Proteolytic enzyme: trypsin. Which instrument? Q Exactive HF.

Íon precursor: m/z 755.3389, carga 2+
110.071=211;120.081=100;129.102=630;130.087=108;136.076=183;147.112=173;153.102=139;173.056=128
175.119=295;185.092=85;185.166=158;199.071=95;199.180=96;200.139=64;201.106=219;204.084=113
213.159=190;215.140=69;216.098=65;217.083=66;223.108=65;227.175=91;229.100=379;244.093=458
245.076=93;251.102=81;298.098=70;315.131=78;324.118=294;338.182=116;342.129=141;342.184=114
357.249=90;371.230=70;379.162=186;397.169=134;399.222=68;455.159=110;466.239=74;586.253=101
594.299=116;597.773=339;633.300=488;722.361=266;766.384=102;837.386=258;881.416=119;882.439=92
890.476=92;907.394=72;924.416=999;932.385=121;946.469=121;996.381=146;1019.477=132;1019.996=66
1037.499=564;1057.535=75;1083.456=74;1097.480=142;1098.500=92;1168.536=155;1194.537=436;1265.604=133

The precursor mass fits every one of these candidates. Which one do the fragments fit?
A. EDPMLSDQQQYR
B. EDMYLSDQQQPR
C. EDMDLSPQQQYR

A, peptide EDPMLSDQQQYR. The number of matched b and y ions is 14 for A, 4 for B and 8 for C.

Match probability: 0.99
Interpreted peaks: 175.119 = y1, 338.182 = y2, 466.239 = y3, 594.299 = y4, 722.361 = y5, 837.386 = y6, 924.416 = y7, 1037.499 = y8, 1168.536 = y9, 1265.604 = y10, 633.300 = y10(2+), 245.076 = b2, 342.129 = b3, 586.253 = b5, 907.394 = y7-NH3, 324.118 = b3-H2O, 455.159 = b4-H2O, 217.083 = a2, 201.106 = PM-CO internal, 216.098 = DQ-CO internal, 229.100 = PM internal, 244.093 = DQ internal, 342.184 = PML internal, 136.076 = imm. Y